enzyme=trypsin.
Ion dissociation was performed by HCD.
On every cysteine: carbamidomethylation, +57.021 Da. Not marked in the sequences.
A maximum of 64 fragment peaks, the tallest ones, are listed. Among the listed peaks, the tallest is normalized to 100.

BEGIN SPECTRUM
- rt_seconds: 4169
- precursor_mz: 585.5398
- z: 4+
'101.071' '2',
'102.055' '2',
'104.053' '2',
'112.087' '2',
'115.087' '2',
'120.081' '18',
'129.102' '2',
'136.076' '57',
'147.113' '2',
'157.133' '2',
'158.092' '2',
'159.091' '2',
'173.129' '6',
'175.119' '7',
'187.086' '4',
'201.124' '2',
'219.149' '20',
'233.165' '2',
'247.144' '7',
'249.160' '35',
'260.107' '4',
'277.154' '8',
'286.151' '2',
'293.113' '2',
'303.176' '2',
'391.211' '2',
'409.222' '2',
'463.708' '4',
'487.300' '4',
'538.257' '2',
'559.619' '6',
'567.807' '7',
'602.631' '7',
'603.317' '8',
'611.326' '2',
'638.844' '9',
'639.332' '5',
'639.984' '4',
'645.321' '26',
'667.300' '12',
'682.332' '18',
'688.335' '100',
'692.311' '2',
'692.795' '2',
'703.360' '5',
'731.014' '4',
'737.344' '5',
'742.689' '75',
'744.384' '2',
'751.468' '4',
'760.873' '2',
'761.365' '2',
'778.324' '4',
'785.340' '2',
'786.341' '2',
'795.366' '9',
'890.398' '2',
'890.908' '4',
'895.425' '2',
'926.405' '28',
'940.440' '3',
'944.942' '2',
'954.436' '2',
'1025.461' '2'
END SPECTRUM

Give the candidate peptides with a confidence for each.
LYEQERDEAAAYRQEALGAR (prob. 99%)

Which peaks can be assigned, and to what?
175.119	y1
303.176	y3
487.300	y5
567.807	y10++
603.317	y11++
638.844	y12++
703.360	y13++
760.873	y14++
559.619	y15+++
602.631	y16+++
645.321	y17+++
688.335	y18+++
742.689	y19+++
277.154	b2
158.092	y1-NH3
286.151	y3-NH3
249.160	a2
293.113	internal YE
391.211	internal AYR
101.071	Q immonium
102.055	E immonium
112.087	R-NH3 immonium
136.076	Y immonium

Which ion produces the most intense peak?
Assignment for m/z 688.335: y18+++, i.e. the last 18 residues (EQERDEAAAYRQEALGAR), charge 3+.

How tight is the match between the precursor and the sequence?
The theoretical value, m/z 585.5398, yields a relative error of 0.0 ppm.

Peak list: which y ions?
y1, y3, y5, y10, y11, y12, y13, y14, y15, y16, y17, y18 and y19.

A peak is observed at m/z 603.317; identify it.
m/z 603.317 is y11++: the last 11 residues (AAYRQEALGAR), charge 2+.